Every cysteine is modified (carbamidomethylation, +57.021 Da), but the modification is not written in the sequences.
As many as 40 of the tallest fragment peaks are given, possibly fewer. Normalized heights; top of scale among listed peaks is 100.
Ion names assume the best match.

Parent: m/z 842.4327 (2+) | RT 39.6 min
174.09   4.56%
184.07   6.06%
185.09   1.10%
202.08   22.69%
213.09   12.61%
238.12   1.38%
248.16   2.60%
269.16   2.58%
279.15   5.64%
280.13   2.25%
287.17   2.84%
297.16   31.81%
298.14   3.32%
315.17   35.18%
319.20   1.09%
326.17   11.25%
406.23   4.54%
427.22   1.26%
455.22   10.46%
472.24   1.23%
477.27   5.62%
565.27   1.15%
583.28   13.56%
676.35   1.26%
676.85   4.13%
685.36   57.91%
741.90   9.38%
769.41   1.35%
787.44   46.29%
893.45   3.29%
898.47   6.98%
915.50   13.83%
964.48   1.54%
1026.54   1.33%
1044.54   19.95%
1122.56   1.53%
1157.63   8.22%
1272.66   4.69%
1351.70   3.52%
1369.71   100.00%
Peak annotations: 174.09 = a2, 184.07 = b2-H2O, 185.09 = internal PD-CO, 202.08 = b2, 213.09 = internal PD, 248.16 = y2, 287.17 = a3, 297.16 = b3-H2O, 298.14 = b3-NH3, 315.17 = b3, 319.20 = y3, 326.17 = internal IPD, 406.23 = y4, 455.22 = internal PDIE, 477.27 = y5, 583.28 = internal PDIEQ, 676.35 = y13-H2O++, 676.85 = y13-NH3++, 685.36 = y13++, 741.90 = y14++, 787.44 = y8, 898.47 = y9-NH3, 915.50 = y9, 1026.54 = y10-H2O, 1044.54 = y10, 1157.63 = y11, 1351.70 = y13-H2O, 1369.71 = y13
First choice: NSIPDIEQPNVASATK (confidence 99%)
PTMs: none
Elemental formula: C71H118N20O27
Calculated monoisotopic mass: 1682.8475 Da
Intensity explained: 94%
Bond coverage: 10 of 15
Source protein: Arrestin domain-containing protein 1 (ARRDC1, Q8N5I2)
Location: 139-154
Observed mass: 1682.851 Da
Order not shown by the fragments: N1-S2, P4-D5, P9-V11, T15-K16

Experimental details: Material from Homo sapiens was analysed. Peptides were fragmented with HCD.